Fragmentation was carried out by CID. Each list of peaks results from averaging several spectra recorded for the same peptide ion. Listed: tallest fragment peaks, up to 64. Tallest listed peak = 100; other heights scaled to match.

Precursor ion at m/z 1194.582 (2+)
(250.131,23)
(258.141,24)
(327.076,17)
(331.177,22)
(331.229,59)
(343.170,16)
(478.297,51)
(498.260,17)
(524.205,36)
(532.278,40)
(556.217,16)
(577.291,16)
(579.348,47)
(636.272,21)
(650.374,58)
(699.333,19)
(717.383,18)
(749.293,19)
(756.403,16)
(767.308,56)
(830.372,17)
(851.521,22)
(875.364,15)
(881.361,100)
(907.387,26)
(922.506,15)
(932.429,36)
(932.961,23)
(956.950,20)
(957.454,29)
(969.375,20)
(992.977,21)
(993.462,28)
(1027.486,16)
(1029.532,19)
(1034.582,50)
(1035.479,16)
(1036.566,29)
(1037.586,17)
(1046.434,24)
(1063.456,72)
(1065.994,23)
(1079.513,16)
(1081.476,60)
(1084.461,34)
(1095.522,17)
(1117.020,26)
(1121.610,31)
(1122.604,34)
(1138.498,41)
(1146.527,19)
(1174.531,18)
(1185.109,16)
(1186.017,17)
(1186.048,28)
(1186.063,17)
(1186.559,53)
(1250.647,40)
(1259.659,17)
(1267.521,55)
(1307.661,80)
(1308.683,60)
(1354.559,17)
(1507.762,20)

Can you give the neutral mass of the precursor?
From (m/z − 1.00728) × 2 we get 2387.149 Da.

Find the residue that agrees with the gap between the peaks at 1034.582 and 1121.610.
The interval measures 87.028 and matches serine (S), residue mass 87.032.

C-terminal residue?
Lysine (K).

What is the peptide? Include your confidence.
* GVTFAC[Carbamidomethyl]MNSIGESPSSLATFALK	99%

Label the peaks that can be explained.
b8 at 881.361, y13 at 1307.661, b10-H2O at 1063.456, b10 at 1081.476, y13 M+1 at 1308.683, y3 at 331.229, y6 at 650.374, b7 at 767.308, b12 at 1267.521, y4 at 478.297, y10 at 1034.582, y5 at 579.348, b11 at 1138.498, y12 at 1250.647, y11 M+1 at 1122.604, y11 at 1121.610, y18²⁺ M+1 at 957.454, b3 at 258.141, y20²⁺ at 1065.994, b6 at 636.272, y18²⁺ at 956.950, y15 at 1507.762, b7-H2O at 749.293, p-NH3²⁺ at 1186.063, b13 at 1354.559

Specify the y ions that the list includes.
y3, y4, y5, y6, y10, y11, y12, y13, y15, y18 and y20.

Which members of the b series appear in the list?
b3, b6, b7, b8, b10, b11, b12 and b13.

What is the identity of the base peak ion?
Ion: b8. m/z: 881.361. Corresponds to the first 8 residues (GVTFACMN), charge 1+.

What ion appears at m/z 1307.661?
m/z 1307.661 = y13; the last 13 residues (GESPSSLATFALK), charge 1+.